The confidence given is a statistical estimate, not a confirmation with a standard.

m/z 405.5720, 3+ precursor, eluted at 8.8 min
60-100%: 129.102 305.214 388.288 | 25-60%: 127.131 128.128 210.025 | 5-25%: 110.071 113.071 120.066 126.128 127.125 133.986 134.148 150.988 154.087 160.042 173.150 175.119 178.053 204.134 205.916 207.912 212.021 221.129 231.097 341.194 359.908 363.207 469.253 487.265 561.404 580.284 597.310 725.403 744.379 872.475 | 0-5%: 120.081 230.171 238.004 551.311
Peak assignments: y2 = 204.134, y3 = 341.194, y4 = 469.253, y5 = 597.310, y6 = 725.403, y6^2 = 363.207, y7 = 872.475, y8^2 = 487.265, y9^2 = 551.311, y1-18 = 129.102, y5-17 = 580.284, imm. H = 110.071, imm. F = 120.081
Best candidate: IKTFKQQHGK
Match probability: 0.99
Elemental formula: C55H91N17O14
Monoisotopic mass: 1213.6931 Da
Mass error: +0.8 ppm
Bond coverage: 8 of 9
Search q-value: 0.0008
Protein match: Citrate synthase, mitochondrial (Cs, Q9CZU6)
Organism: Mus musculus
Measured neutral mass: 1213.694 Da

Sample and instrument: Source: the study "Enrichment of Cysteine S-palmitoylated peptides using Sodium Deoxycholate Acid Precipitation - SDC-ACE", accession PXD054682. Organisms in this study: Acyrthosiphon pisum and Mus musculus. Recorded for this sample: material: tissue membrane protein fraction (pooled TMT mix of six tissues); tmt channels: kidney, heart, brain, liver, brown adipose tissue, white adipose tissue (2 replicates each), tissue mixture; extract: SDC-ACE enriched de-palmitoylated peptides; method: TMTpro labelling, high pH RP fractionation, Orbitrap Exploris 480, HCD; fraction: high pH fraction 03. Digestion of the proteins employed trypsin. Precursors were fragmented using HCD.